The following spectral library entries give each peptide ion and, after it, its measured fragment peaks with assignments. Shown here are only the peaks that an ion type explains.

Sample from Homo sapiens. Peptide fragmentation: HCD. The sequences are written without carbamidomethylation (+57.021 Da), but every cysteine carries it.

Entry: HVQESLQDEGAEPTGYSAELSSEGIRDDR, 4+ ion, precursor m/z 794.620
227.0659	3	int. DE-H2O
237.1339	5	b2
242.1500	5	int. LQ
244.0929	6	int. QD
245.0764	10	int. DE
258.1077	5	int. QE
290.1456	23	y2
302.0979	12	int. DEG
347.1828	5	b3-H2O
365.1942	3	b3
373.1343	4	int. QDE
466.2381	4	a4
469.2170	4	b8++
494.2361	10	b4
553.2513	3	b10-H2O++
562.2529	7	b10++
563.2580	11	b5-H2O
581.2666	14	b5
618.2941	11	y17+++
674.3304	5	y12++
676.3422	12	b6-H2O
694.3516	20	b6
717.8448	12	y13++
799.3799	5	y14++
804.3966	3	b7-H2O
822.4100	26	b7
827.8883	15	y15++
878.4116	13	y16++
917.9334	9	y17-H2O++
926.9378	100	y17++
937.4374	17	b8
982.4547	7	y18-H2O++
991.4595	10	y18++
1026.9783	6	y19++
1055.4868	14	y20++
1055.9900	20	y20++ isotope
1066.4796	12	b9
1105.4829	3	b10-H2O
1120.0062	3	y21++
1177.5221	6	y22++
1194.5353	11	b11
1323.5784	13	b12
Match probability: 99%

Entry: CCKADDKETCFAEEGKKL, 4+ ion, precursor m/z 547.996
102.0546	35	E immonium
120.0805	100	F immonium
132.1017	10	y1
133.0428	32	a1
186.1231	20	int. GK
201.0862	8	int. AE
223.1594	9	y4++
260.1956	20	y2
278.6758	11	y5-H2O++
287.6815	7	y5++
321.0670	14	b2
343.1970	12	y6-H2O++
387.7210	8	y7++
423.4962	13	b10+++
439.6760	6	b7++
445.3133	31	y4
449.1618	6	b3
496.1960	6	b12+++
504.1957	6	b8++
518.9202	19	y13+++
543.4953	6	precursor-H2O++++
543.7418	18	precursor-NH3++++
543.9924	14	precursor-NH3++++ isotope
554.7227	20	b9++
556.3462	12	y5-H2O
574.3549	31	y5
591.7922	12	y10++
623.6415	6	y16+++
625.7330	11	b10-H2O++
626.2285	14	b10-NH3++
634.7372	60	b10++
635.2316	63	b5
656.3120	7	y11++
685.3868	19	y6-H2O
686.6297	11	b17+++
699.2690	10	b11-H2O++
703.3967	59	y6
708.2682	27	b11++
743.7871	18	b12++
750.2504	13	b6
756.4307	7	y7-H2O
774.4314	34	y7
808.3162	8	b13++
921.5086	10	y8
Match probability: 99%

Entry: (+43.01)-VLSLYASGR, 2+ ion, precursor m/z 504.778
136.0757	10	Y immonium
143.0815	49	b1
158.0925	8	y1-NH3
173.1285	12	int. LS-CO
175.1189	10	y1
183.1129	2	int. LS-H2O
201.1232	8	int. LS
207.1128	2	int. YA-CO
215.1139	4	y2-NH3
232.1401	4	y2
235.1076	4	int. YA
249.1597	3	int. LY-CO
256.1654	28	b2
277.1539	3	int. LY
296.1965	4	int. LSL-H2O
301.1611	3	y3-H2O
302.1457	11	y3-NH3
314.2069	2	int. LSL
315.2022	2	a3
319.1726	13	y3
322.1398	2	int. YAS
325.1868	43	b3-H2O
343.1974	8	b3
348.1901	3	int. LYA
364.1868	7	int. SLY
368.1918	2	y7-H2O++
373.1828	5	y4-NH3
390.2093	36	y4
435.2233	4	int. SLYA
438.2707	9	b4-H2O
535.2630	4	y5-H2O
536.2461	6	y5-NH3
553.2725	96	y5
619.3456	2	b5
649.3323	2	y6-NH3
666.3564	40	y6
735.3795	8	y7-H2O
736.3622	2	y7-NH3
753.3885	100	y7
848.4604	6	y8-H2O
866.4725	47	y8
Match probability: 99%

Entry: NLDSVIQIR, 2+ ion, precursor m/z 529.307
175.1197	10	y1
185.1658	3	int. VI-CO
200.1402	84	a2
201.1239	2	int. LD-CO
211.1085	11	b2-NH3
213.1606	2	int. VI
228.1351	31	b2
229.1187	2	int. LD
242.1504	2	int. IQ
288.2041	14	y2
325.1518	2	b3-H2O
326.1352	4	b3-NH3
343.1623	6	b3
412.1847	4	b4-H2O
413.1679	4	b4-NH3
416.2631	14	y3
430.1950	3	b4
511.2520	3	b5-H2O
628.4171	13	y5
715.4486	44	y6
812.4637	7	y7-H2O
830.4762	100	y7
Match probability: 99%

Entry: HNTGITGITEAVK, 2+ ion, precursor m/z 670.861
102.0542	6	E immonium
110.0708	100	H immonium
129.1016	13	y1-H2O
130.0861	9	y1-NH3
147.1123	27	y1
213.0878	3	int. TE-H2O
216.0977	8	int. NT
224.1137	8	a2
231.0972	4	int. TE
235.0819	9	b2-NH3
246.1804	18	y2
252.1082	79	b2
273.1187	3	int. NTG
302.1320	3	int. TEA
317.2173	13	y3
353.1549	10	b3
397.7103	9	b8++
410.1738	6	b4
439.2281	15	b9-H2O++
446.2603	7	y4
448.2342	12	b9++
495.2648	6	a5
503.7498	19	b10-H2O++
512.7580	4	b10++
523.2596	13	b5
547.3077	15	y5
624.3048	7	b6
661.8552	28	precursor-H2O++
662.3516	44	precursor-NH3++
681.3266	12	b7
717.4128	11	y7
794.4116	19	b8
818.4576	26	y8
877.4498	7	b9-H2O
895.4634	6	b9
931.5462	6	y9
988.5614	24	y10
1006.4998	3	b10-H2O
1024.5001	13	b10
1071.6082	6	y11-H2O
1077.5300	4	b11-H2O
1078.5062	3	b11-NH3
1089.6115	56	y11
1095.5386	26	b11
1186.6415	5	y12-NH3
1194.6104	13	b12
1203.6512	48	y12
Match probability: 99%

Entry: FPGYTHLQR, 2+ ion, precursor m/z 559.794
110.0721	8	H immonium
120.0815	47	F immonium
127.0873	5	int. PG-CO
136.0763	11	Y immonium
155.0822	21	int. PG
175.1197	20	y1
217.1346	19	a2
239.1155	3	int. TH
245.1296	8	b2
251.1509	3	int. HL
277.1650	7	y4++
302.1520	7	b3
303.1794	9	y2
318.1466	9	int. PGY
327.6889	5	y5++
409.2214	5	y6++
416.2635	12	y3
428.7252	4	y7-H2O++
437.7316	16	y7++
477.2535	11	y8-H2O++
486.2586	100	y8++
550.7908	3	precursor-H2O++
553.3230	25	y4
556.2534	3	int. PGYTH
654.3707	34	y5
817.4363	15	y6
857.4309	3	y7-NH3
874.4561	55	y7
971.5085	13	y8
Match probability: 99%